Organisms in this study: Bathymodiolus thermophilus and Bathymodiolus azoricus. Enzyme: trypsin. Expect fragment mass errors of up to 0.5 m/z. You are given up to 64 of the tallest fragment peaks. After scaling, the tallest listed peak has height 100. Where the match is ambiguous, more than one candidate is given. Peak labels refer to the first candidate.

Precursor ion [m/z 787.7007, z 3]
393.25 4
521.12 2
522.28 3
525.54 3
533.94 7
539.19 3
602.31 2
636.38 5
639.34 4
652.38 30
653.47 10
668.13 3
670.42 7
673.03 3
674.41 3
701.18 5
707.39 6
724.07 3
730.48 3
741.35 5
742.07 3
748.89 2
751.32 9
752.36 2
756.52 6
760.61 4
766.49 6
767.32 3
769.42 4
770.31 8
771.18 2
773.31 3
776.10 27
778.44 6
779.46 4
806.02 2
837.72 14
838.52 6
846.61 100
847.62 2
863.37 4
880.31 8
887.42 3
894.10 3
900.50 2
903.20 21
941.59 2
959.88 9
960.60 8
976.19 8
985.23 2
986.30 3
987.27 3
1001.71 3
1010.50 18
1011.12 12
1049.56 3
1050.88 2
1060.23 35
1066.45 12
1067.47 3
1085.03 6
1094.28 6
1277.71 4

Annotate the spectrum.
y3 = 393.25, y4 = 522.28, y5 = 636.38, y6 = 751.32, y7 = 880.31, y9 = 1066.45, y14++ = 846.61, y15++ = 903.20, y16++ = 959.88, y17++ = 1010.50, y18++ = 1060.23, b6 = 670.42, b14++ = 806.02, b6-H2O = 652.38, b11-H2O = 1277.71, b17-H2O++ = 976.19, y14-H2O++ or y14-NH3++ = 837.72, b6-H2O isotope = 653.47, y6 isotope = 752.36, y9 isotope = 1067.47

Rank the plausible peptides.
EIVTNIPLHFMGEEDNEAM(ox)R
Certainty: near certain

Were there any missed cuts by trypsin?
The peptide contains none.